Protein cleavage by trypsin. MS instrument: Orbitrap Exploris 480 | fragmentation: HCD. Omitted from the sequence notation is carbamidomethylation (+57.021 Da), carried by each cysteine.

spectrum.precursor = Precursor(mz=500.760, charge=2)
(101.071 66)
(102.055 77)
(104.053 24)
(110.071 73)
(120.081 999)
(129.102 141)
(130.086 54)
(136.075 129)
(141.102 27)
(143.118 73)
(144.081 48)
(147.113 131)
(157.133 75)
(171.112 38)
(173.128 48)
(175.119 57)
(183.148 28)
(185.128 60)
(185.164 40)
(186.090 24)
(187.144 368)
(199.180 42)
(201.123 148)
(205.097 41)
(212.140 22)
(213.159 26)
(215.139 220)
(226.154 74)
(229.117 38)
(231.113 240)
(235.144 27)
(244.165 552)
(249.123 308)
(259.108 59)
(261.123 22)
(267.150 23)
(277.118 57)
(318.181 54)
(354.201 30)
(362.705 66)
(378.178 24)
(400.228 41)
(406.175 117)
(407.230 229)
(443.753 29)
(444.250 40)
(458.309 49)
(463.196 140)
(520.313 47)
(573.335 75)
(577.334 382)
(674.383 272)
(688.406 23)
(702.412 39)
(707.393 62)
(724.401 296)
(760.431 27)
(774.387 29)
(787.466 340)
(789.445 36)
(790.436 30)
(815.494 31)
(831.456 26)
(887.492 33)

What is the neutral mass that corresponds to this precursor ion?
Evaluating 2 × (m/z − 1.00728) gives 999.505 Da.

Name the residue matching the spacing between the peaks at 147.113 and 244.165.
The match is proline (P): gap 97.052, residue mass 97.053.

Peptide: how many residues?
8 amino acid residues.

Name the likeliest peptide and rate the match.
EFFGLYPK
Match confidence: very high

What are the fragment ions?
102.055: a1
120.081: imm(F)
129.102: y1-H2O
130.086: y1-NH3
136.075: imm(Y)
143.118: internal GL-CO
147.113: y1
171.112: internal GL
205.097: internal FG
226.154: y2-H2O
244.165: y2
249.123: a2
259.108: b2-H2O
261.123: internal YP
277.118: b2
318.181: internal FGL
362.705: y6 2+
406.175: b3-H2O
407.230: y3
463.196: b4-H2O
520.313: y4
577.334: y5
724.401: y6
Looks chimeric with: TLITDVLAR (2+, m/z 501.30): y1 175.119, b2 215.139, y4 458.309, y5 573.335, y6 674.383, y7 787.466